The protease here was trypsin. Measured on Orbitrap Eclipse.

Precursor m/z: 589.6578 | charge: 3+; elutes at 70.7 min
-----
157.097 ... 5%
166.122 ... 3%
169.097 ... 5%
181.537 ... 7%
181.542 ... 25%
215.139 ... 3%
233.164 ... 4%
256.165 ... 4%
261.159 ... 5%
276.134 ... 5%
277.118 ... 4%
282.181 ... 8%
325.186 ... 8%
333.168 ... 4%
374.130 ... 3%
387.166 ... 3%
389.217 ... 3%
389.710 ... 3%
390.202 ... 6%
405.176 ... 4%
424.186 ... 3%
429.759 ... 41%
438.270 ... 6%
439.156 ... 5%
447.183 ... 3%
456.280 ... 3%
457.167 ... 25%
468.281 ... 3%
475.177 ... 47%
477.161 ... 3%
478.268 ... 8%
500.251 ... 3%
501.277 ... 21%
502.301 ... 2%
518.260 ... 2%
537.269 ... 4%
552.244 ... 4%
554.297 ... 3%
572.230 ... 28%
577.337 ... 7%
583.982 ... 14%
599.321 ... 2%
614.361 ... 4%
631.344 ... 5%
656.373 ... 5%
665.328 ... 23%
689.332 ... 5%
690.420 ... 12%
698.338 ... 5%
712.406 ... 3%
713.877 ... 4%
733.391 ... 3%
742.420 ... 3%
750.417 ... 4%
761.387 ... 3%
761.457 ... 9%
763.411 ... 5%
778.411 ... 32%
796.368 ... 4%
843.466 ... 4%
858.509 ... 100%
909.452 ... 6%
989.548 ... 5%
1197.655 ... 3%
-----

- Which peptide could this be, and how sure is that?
  IFEFQLMPALVSMLK
Reliability: near certain, 99%

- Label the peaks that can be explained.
  int(PA) 169.097
a2 233.164
b2 261.159
int(FQ) 276.134
int(FE) 277.118
int(PAL) 282.181
int(EFQ-18) 387.166
int(FQL) 389.217
b3 390.202
int(EFQ) 405.176
int(FEF) 424.186
y8^2 429.759
int(PALVS) 468.281
y4 478.268
int(EFQL) 518.260
b4 537.269
int(FEFQ) 552.244
y5 577.337
p-17^3 583.982
int(PALVSM) 599.321
b5 665.328
y6 690.420
a6 750.417
b6-17 761.387
y7 761.457
b6 778.411
y8 858.509
b7 909.452
y9 989.548

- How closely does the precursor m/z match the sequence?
  The calculated value is m/z 589.6576, and the resulting error is +0.3 ppm.

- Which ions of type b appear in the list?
  b2, b3, b4, b5, b6 and b7.

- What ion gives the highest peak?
  The peak at m/z 858.509 belongs to y8, i.e. the last 8 residues (PALVSMLK), charge 1+.

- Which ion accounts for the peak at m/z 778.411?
  That's b6 at m/z 778.411, in other words the first 6 residues (IFEFQL), charge 1+.